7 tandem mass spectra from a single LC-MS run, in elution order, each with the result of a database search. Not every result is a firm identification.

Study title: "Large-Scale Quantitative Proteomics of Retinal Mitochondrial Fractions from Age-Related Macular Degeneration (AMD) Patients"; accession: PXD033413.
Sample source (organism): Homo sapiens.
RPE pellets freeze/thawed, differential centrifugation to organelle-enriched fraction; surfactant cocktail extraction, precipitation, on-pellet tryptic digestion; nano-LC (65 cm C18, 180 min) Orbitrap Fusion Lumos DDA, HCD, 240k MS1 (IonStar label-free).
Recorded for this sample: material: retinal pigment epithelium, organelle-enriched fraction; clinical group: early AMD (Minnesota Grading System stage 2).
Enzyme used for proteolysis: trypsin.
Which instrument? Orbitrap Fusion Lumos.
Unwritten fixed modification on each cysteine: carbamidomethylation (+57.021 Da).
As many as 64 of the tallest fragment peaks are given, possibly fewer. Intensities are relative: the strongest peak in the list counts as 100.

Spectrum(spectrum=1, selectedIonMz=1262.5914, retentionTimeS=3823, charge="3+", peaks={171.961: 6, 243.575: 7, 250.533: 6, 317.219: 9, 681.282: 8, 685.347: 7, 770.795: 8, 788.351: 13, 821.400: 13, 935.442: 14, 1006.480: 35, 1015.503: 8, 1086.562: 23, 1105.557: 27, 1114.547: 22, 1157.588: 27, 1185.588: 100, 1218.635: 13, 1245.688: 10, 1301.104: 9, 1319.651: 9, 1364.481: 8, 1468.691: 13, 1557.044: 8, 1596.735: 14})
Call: STRPGSSDINVAPGEQGPDQEETNTLVANTSNSN(+0.98)GLK
Confidence: 80%
Runners-up: STRPGSSDINVAPGEQGPDQEETNTLVANTSN(+0.98)SNGLK (5%)
These differ only in where the modification sits.
Interpreted peaks, assuming the first:
317.22 y3
788.35 b8
821.40 y8
935.44 y9
1006.48 y10
1105.56 y11
1114.55 b11
1157.59 a12
1185.59 b12
1218.64 y12
1301.10 y25++
1468.69 b15
1596.74 b16

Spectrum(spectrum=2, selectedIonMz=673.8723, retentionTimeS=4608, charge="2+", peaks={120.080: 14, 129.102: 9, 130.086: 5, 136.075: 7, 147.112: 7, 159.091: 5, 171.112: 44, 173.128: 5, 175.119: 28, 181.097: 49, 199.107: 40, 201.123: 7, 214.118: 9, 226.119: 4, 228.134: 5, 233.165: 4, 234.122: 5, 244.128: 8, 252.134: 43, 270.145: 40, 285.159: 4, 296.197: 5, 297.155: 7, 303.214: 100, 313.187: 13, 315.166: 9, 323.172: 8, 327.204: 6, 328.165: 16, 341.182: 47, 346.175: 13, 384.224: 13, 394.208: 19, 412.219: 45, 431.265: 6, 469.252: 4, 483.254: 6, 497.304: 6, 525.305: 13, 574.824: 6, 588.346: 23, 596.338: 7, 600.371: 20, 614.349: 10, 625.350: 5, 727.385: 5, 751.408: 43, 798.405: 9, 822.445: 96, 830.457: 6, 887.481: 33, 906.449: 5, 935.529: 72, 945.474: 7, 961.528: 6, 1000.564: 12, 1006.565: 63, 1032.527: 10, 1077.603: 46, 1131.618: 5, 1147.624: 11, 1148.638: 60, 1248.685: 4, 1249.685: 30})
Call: PTAAAIAYGLDKR
Confidence: 99%
PTMs: none | Monoisotopic mass: 1345.7354 Da | Mass error: -4.0 ppm | Termini: one end was not made by the enzyme
Interpreted peaks:
136.08 Y immonium
171.11 a2
175.12 y1
181.10 b2-H2O
199.11 b2
214.12 internal-AAA
244.13 internal-DK
252.13 b3-H2O
270.15 b3
303.21 y2
313.19 a4
315.17 internal-TAAA
323.17 b4-H2O
327.20 internal-AAAI
341.18 b4
384.22 a5
394.21 b5-H2O
412.22 b5
497.30 a6
525.31 b6
574.82 y11++
588.35 y5
596.34 b7
625.35 y12++
751.41 y6
822.45 y7
935.53 y8
1006.57 y9
1077.60 y10
1131.62 y11-NH3
1148.64 y11
1249.69 y12

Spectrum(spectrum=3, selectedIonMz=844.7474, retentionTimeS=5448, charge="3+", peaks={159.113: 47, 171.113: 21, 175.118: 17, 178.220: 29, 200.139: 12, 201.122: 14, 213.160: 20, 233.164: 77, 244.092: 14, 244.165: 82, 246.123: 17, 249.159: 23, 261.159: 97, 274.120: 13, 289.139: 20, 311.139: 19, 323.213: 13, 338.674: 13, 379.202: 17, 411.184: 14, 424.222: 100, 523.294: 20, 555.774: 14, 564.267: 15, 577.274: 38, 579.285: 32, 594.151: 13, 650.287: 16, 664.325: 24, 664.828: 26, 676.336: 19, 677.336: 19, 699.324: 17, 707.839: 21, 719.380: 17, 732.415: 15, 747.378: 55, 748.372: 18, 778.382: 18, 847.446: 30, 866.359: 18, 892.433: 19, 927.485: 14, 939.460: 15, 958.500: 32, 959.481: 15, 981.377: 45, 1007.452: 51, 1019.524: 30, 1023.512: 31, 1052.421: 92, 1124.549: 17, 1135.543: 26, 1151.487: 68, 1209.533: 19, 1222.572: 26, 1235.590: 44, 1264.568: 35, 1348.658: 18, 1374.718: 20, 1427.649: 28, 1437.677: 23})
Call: HRPDLLDFDSLSKDNVFENNR at M+1
Confidence: 90%
PTMs: none | Monoisotopic mass: 2530.2201 Da
Interpreted peaks:
175.12 y1
424.22 b7++
732.42 b6
778.38 y6
847.45 b7
892.43 y7
1007.45 y8
1135.54 y9
1222.57 y10

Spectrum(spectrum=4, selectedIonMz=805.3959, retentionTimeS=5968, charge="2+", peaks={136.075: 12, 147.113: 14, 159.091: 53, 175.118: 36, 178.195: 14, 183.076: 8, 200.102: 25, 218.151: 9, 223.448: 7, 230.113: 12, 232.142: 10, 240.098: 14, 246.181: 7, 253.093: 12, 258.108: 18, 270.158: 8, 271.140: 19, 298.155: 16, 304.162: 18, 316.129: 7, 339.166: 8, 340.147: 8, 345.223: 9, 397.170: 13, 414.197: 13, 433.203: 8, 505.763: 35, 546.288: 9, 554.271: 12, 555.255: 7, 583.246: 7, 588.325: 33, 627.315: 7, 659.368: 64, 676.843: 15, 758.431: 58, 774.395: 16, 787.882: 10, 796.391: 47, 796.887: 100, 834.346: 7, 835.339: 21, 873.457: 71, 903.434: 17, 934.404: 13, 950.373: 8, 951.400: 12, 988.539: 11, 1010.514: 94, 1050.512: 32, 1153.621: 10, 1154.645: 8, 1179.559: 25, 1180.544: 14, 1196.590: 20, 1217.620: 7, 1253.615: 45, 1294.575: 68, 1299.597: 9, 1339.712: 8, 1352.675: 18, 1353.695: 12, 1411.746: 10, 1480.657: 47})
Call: QEVGWHDVAGWLGR
Confidence: 99%
PTMs: none | Monoisotopic mass: 1608.7797 Da | Mass error: -1.5 ppm | Termini: one end was not made by the enzyme
Interpreted peaks:
159.09 W immonium
175.12 y1
230.11 a2
232.14 y2
240.10 b2-H2O
253.09 internal-HD
258.11 b2
339.17 b3-H2O
340.15 b3-NH3
345.22 y3
397.17 b4-NH3
414.20 b4
505.76 y9++
583.25 b5-NH3
588.33 y5
627.32 y11++
659.37 y6
676.84 y12++
758.43 y7
796.39 prec-H2O++
796.89 prec-NH3++
834.35 b7-H2O
835.34 b7-NH3
873.46 y8
934.40 b8-NH3
1010.51 y9
1179.56 y10-NH3
1196.59 y10
1253.62 y11
1352.68 y12

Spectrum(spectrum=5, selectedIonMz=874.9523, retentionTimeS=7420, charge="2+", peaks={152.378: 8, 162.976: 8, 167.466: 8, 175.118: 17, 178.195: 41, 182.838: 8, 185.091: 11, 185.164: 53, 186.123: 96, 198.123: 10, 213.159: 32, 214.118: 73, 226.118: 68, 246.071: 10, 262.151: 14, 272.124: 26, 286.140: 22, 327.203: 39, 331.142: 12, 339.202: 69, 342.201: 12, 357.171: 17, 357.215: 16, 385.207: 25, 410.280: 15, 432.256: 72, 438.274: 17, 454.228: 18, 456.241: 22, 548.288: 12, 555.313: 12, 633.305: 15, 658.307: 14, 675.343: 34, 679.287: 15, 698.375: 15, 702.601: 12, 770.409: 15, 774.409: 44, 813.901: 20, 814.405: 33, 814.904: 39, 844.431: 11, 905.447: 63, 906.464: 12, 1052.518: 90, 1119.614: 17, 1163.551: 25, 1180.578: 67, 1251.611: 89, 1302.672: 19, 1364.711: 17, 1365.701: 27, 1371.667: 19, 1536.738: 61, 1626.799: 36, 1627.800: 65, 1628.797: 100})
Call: IVGDLAQFMVQN(+0.98)GLSR
Confidence: 99%
PTMs: deamidation on N12 | Monoisotopic mass: 1747.8927 Da | Mass error: -1.5 ppm
Interpreted peaks:
175.12 y1
185.16 a2
213.16 b2
262.15 y2
272.12 internal-VGD
286.14 internal-GDL
357.22 a4
385.21 b4
432.26 y4
658.31 y6-NH3
675.34 y6
774.41 y7
905.45 y8
1052.52 y9
1163.55 y10-NH3
1180.58 y10
1251.61 y11
1364.71 y12
1536.74 y14

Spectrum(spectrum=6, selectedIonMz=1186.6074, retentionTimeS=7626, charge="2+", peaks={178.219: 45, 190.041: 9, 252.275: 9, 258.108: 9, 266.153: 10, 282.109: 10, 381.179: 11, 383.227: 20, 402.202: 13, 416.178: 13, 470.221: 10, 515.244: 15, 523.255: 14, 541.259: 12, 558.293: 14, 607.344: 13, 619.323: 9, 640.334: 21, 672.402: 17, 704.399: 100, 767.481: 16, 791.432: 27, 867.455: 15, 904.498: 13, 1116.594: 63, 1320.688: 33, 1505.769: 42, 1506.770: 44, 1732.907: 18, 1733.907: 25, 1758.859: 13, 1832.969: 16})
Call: AADPSVVNLGQGFPDISPPTYVK
Confidence: 90%
PTMs: none | Monoisotopic mass: 2371.2060 Da | Mass error: -2.4 ppm | Termini: one end was not made by the enzyme
Interpreted peaks:
258.11 b3
383.23 internal-PSVV
523.26 b6-H2O
541.26 b6
558.29 internal-PPTYV
607.34 y5
640.33 b7
704.40 y6
791.43 y7
867.46 b9
1116.59 y10
1320.69 y12
1505.77 y14
1506.77 y14 isotope
1732.91 y16
1733.91 y16 isotope

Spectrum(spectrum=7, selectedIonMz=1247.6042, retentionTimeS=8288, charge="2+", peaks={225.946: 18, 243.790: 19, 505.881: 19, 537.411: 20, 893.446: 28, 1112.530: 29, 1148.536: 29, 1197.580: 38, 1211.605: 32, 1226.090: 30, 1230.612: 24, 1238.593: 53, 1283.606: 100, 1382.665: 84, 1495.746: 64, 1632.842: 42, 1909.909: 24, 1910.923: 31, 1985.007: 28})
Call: TPTYGDLNHLVSATMSGVTTCLR
Confidence: 90%
PTMs: only the fixed ones | Monoisotopic mass: 2493.1992 Da | Mass error: -2.1 ppm | Termini: one end was not made by the enzyme
Interpreted peaks:
893.45 y8
1112.53 b10
1148.54 y21++
1211.61 b11
1238.59 prec-H2O++
1283.61 y12
1382.67 y13
1495.75 y14
1632.84 y15